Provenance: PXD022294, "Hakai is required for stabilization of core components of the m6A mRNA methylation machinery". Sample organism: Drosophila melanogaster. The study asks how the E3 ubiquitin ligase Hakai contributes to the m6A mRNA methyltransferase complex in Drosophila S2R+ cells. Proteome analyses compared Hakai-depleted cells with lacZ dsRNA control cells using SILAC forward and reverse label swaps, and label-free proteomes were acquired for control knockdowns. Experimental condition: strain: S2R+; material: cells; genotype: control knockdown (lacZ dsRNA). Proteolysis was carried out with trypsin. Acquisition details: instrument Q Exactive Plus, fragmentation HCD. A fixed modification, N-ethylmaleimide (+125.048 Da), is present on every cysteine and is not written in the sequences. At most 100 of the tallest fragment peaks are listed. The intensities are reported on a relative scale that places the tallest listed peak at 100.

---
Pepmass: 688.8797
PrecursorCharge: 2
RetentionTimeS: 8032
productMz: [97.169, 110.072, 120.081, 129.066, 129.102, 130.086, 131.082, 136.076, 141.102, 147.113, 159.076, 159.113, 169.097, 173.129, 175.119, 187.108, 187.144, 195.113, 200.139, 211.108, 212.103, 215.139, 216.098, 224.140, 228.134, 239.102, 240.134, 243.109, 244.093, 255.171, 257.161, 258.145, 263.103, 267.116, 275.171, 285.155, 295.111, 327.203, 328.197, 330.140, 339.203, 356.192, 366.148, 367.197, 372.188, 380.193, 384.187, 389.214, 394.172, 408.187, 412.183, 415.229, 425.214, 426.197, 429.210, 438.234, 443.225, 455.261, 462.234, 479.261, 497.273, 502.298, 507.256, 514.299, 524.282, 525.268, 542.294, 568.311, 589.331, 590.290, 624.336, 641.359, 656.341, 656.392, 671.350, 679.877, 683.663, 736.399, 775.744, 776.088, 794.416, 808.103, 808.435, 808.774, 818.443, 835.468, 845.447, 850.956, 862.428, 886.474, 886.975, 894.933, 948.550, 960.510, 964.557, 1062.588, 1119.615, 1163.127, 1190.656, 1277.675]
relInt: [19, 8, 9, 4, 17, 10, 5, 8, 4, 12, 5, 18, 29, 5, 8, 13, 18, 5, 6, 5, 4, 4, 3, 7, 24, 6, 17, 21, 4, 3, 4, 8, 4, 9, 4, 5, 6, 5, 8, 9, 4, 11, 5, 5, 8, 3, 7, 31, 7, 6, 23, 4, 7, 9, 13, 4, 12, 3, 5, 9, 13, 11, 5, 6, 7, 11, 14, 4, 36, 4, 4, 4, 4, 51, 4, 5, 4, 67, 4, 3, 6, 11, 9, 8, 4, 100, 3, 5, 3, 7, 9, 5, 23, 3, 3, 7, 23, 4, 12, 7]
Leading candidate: VSAGNIVFSINQK
Assignment confidence: confident, 99%
Other candidates: n/a
Formula: C61H101N17O19
Calculated monoisotopic mass: 1375.7460 Da
Precursor mass error: -0.8 ppm
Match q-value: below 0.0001
Source protein: Membrane-associated protein Hem (Hem, P55162)
Observed mass: 1375.745 Da
Peak labels: y7 835.468; y6 736.399; y5 589.331; y3 389.214; b2-H2O 169.097; int(NI) 228.134; y10 1119.615; y8 948.550; b5-NH3 412.183; int(NQ) 243.109; a2 159.113; y1-H2O 129.102; b3-H2O 240.134; b6 542.294; b2 187.108; b5 429.210; y11 1190.656; int(SINQ) 443.225; y1 147.113; b6-NH3 525.268; y4 502.298; int(INQ) 356.192; y1-NH3 130.086; Imm-F 120.081; int(SAGN) 330.140; b3 258.145; y3-NH3 372.188; y9 1062.588; b6-H2O 524.282; y12 1277.675; int(NI-CO) 200.139; a6 514.299; int(GNI) 285.155; int(SA-CO) 131.082; int(NIV) 327.203; int(SA) 159.076; int(FSIN) 462.234; p-H2O++ 679.877; y2 275.171; b7 641.359; b7-NH3 624.336; int(AG) 129.066; y7-NH3 818.443; y2-H2O 257.161; int(SAG) 216.098